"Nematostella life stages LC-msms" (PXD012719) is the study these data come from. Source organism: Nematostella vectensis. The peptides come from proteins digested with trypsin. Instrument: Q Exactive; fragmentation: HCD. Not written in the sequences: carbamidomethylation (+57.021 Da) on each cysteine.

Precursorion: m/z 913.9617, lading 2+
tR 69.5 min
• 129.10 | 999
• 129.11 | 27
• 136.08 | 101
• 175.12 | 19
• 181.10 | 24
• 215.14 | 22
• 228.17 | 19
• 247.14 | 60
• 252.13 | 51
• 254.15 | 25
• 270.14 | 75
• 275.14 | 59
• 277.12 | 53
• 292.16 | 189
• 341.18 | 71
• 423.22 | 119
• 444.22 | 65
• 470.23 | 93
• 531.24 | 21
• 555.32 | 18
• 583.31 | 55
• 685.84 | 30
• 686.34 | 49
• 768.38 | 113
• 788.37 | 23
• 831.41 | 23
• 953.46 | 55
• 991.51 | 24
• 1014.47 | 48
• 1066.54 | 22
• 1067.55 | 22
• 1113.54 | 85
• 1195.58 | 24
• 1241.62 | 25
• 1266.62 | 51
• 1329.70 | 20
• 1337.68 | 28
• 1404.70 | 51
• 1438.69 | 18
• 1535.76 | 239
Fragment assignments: Imm-Y = 136.08; int PTA-H2O = 252.13; int PTA = 270.14; b2-NH3 = 275.14; y2-H2O = 277.12; b2 = 292.16; int PTAA = 341.18; y3 = 423.22; int PTAAE = 470.23; int PTAAEI = 583.31; y14++ = 768.38; b15++ = 831.41; y8 = 953.46; y9 = 1066.54; y9 isotope = 1067.55; y10 = 1195.58; y11 = 1266.62; b13 = 1404.70; y13 = 1438.69; y14 = 1535.76
Candidate peptides:
* YKPTAAEITSENVKEF (0.99)
Elemental formula: C82H127N19O28
Calculated monoisotopic mass: 1825.9098 Da
Source protein: Protein disulfide-isomerase (NEMVEDRAFT_v1g118540, A7SHH5)
Residues: 324-339
Species: Nematostella vectensis
Precursor neutral mass: 1825.909 Da
Cleavage: one end was not made by the enzyme